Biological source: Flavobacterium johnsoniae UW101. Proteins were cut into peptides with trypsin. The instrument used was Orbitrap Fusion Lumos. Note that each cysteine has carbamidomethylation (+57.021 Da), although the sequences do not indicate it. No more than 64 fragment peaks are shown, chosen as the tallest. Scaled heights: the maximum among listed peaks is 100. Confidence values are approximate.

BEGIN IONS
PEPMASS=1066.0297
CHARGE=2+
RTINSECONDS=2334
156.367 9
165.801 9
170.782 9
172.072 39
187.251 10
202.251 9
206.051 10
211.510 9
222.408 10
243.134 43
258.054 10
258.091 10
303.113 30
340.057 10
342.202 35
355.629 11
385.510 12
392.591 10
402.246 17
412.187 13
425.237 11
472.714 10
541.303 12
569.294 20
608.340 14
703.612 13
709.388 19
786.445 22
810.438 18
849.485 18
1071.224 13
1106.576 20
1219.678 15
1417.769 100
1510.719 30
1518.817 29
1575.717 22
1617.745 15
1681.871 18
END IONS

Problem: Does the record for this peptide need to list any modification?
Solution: None.

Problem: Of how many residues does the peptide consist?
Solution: 18 residues.

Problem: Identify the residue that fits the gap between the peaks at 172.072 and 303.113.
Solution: The spacing of 131.041 matches methionine (M), whose residue mass is 131.040.

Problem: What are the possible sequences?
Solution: {"GNMFYTPTIQEQIDAFKK": "99%"}

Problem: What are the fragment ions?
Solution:
608.340,y5
849.485,y7
1106.576,y9
1219.678,y10
1417.769,y12
709.388,y12 2+
1518.817,y13
1681.871,y14
172.072,b2
303.113,b3
412.187,internal FYT
569.294,internal PTIQE